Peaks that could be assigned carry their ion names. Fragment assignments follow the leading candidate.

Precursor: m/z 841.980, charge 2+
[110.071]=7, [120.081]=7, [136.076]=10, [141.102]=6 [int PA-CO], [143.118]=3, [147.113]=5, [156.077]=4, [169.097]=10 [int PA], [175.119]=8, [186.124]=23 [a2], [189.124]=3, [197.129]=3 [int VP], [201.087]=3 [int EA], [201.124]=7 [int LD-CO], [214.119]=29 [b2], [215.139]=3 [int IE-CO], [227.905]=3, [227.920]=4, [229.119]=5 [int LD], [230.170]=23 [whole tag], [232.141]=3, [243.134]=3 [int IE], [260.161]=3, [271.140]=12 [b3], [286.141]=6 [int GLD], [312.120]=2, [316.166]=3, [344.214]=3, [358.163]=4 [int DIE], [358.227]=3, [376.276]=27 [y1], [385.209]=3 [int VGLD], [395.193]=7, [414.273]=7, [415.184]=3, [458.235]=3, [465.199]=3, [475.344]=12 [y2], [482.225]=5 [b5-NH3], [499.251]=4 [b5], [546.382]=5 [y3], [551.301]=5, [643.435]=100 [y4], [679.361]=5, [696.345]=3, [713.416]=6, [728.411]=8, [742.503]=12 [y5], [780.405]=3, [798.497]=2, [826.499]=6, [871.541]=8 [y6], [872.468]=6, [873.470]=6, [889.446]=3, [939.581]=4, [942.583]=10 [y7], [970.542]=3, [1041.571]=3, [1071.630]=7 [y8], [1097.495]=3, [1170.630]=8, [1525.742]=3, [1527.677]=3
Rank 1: NVGLDIEAEVPAVK[+229.1629] (0.99)
Modified residues: a TMT 6/10/11-plex tag on K14
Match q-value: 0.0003

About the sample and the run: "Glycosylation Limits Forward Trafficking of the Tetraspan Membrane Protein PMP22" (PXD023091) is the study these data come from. The sample was obtained from Homo sapiens. Experimental condition: strain: HEK293; material: cell lysate; treatment: anti-myc co-immunoprecipitation (PMP22 bait); extract: anti-myc immunoprecipitate; method: TMT 6-plex, MudPIT LC-MS/MS. The digesting enzyme was trypsin. Fragmentation method: HCD.